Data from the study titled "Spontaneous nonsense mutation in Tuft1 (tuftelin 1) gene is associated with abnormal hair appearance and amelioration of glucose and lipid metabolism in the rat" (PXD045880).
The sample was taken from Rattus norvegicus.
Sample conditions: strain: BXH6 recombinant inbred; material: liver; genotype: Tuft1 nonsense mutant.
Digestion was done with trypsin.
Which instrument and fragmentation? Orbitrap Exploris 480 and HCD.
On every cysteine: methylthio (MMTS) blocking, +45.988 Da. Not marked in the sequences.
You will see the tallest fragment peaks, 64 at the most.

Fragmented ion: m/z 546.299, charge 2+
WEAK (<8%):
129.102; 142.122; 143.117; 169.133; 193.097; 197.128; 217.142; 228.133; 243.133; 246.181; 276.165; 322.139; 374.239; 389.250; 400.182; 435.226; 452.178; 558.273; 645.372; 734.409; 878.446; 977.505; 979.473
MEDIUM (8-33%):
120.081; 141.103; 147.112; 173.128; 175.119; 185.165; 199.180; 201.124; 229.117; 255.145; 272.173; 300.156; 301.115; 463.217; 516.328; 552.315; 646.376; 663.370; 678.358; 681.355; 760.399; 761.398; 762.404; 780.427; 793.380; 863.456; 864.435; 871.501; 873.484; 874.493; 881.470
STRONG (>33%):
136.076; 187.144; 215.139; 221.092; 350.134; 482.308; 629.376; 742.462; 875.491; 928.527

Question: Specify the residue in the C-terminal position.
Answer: Residue: arginine (R).

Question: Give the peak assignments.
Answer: {"175.119": "y1+ +R", "272.173": "y2+ +P", "482.308": "y4+ +PL", "629.376": "y5+ +F", "742.462": "y6+ +L", "871.501": "y7+ +E", "928.527": "y8+ +G", "221.092": "b2+ +YG", "350.134": "b3+ +E", "463.217": "b4+ +L", "255.145": "y2-NH3+", "193.097": "a2+", "322.139": "a3+", "435.226": "a4+", "215.139": "internal-EL-CO", "243.133": "internal-EL", "300.156": "internal-GEL", "120.081": "Imm-F", "136.076": "Imm-Y"}

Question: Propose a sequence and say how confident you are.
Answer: YGELFPLPR
Probability: 0.99

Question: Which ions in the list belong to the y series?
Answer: y1, y2, y4, y5, y6, y7 and y8.